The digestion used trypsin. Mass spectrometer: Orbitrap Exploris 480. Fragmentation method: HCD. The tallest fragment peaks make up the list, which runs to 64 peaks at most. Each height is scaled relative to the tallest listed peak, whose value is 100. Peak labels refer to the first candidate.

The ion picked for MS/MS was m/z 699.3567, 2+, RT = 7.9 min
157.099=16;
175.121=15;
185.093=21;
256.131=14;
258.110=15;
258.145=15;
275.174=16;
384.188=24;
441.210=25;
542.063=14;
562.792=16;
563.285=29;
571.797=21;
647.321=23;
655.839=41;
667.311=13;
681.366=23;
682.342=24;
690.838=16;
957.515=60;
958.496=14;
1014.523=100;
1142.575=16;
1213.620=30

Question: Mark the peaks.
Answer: 175.121 (y1); 957.515 (y8); 1014.523 (y9); 1142.575 (y10); 571.797 (y10(2+)); 1213.620 (y11); 655.839 (y12(2+)); 185.093 (b2); 256.131 (b3); 384.188 (b4); 441.210 (b5); 667.311 (b7); 562.792 (y10-18(2+)); 563.285 (y10-17(2+)); 647.321 (y12-17(2+)); 157.099 (a2); 690.838 (prec-17(2+)); 258.145 (EK internal)

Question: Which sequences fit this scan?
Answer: {"SPAQGPEAEKLDR": "almost certain"}

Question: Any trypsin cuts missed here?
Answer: Cleavage was missed after K10, for a total of 1.

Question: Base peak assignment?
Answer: That's y9 at m/z 1014.523, in other words the last 9 residues (GPEAEKLDR), charge 1+.

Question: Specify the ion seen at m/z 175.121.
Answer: m/z 175.121 is y1: the last residue (R), charge 1+.